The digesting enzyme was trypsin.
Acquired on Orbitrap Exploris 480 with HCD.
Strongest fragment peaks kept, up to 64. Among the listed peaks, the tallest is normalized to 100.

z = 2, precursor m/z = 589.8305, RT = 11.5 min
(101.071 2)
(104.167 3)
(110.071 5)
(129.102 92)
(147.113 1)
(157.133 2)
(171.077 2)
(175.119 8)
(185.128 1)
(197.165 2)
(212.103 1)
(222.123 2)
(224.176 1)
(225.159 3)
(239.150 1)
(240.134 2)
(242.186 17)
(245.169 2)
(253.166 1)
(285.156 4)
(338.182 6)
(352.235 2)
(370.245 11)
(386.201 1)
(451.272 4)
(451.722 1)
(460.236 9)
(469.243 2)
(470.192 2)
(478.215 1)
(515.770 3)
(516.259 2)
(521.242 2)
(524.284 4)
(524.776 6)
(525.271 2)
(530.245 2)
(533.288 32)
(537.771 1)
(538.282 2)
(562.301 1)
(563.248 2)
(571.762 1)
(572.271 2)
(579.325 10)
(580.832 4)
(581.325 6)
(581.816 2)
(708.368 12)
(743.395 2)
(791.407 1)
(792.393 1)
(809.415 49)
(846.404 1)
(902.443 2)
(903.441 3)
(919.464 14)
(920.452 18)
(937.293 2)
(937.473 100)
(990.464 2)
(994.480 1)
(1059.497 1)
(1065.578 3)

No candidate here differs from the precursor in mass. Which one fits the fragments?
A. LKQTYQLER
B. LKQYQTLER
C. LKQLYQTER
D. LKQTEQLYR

Candidate D.

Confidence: very strong, 99%
Explained peaks: immonium Q at 101.07; y1 at 175.12; b2-H2O at 224.18; b2-NH3 at 225.16; b2 at 242.19; y2 at 338.18; b3-H2O at 352.24; b3 at 370.25; y7-H2O++ at 460.24; y7++ at 469.24; y8-H2O++ at 524.28; y8-NH3++ at 524.78; y8++ at 533.29; y4-NH3 at 562.30; y4 at 579.33; y5 at 708.37; y6-H2O at 791.41; y6-NH3 at 792.39; y6 at 809.42; y7-H2O at 919.46; y7-NH3 at 920.45; y7 at 937.47; y8 at 1065.58